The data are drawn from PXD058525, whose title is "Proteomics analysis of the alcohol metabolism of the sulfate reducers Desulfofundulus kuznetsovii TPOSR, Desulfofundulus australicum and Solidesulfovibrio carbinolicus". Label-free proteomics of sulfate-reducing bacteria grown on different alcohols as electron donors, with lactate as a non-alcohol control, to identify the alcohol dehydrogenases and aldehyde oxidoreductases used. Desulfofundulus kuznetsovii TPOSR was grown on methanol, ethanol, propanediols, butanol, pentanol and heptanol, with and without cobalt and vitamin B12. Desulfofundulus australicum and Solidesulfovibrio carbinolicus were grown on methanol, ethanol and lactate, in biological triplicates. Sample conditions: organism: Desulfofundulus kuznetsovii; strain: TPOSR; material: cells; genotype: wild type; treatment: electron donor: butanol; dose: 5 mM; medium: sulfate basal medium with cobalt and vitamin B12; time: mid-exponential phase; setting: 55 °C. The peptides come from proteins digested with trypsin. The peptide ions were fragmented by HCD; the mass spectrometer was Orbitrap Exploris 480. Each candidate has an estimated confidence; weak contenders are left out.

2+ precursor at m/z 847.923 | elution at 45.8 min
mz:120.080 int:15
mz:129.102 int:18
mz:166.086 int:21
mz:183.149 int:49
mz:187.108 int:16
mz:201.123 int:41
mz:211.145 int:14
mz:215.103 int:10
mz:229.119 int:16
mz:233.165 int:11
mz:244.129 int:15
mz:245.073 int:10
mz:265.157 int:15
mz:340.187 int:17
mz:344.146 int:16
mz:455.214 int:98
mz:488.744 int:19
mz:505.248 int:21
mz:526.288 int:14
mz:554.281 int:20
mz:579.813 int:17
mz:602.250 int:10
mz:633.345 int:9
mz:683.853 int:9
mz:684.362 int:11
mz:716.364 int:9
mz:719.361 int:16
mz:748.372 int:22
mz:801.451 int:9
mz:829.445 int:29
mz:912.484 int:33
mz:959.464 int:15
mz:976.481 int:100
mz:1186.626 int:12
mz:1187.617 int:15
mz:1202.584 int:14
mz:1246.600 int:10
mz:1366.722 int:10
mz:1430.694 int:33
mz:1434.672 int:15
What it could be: {"DIDKPFLM(ox)PIEDVF": "99%"}
PTMs: oxidation on M8; Share of listed intensity explained: 77%; Backbone bonds with an ion: 8 of 13; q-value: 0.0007; Precursor neutral mass: 1693.831 Da; Stretches of unproven order: D1-I2, K4-F6, P9-I10, E11-D12
What each peak is: imm F (120.080); y1 (166.086); internal-PI-CO (183.149); internal-DV-CO (187.108); a2 (201.123); internal-PI (211.145); internal-DV (215.103); b2 (229.119); internal-DK (244.129); y2 (265.157); internal-PIE (340.187); b3 (344.146); b4-NH3 (455.214); b8(2+) (488.744); internal-PFLM(ox) (505.248); internal-PIEDV (554.281); b6 (716.364); y6 (719.361); a7 (801.451); b7 (829.445); b8-CH4SO (912.484); b8-NH3 (959.464); b8 (976.481); b10 (1186.626); b12 (1430.694)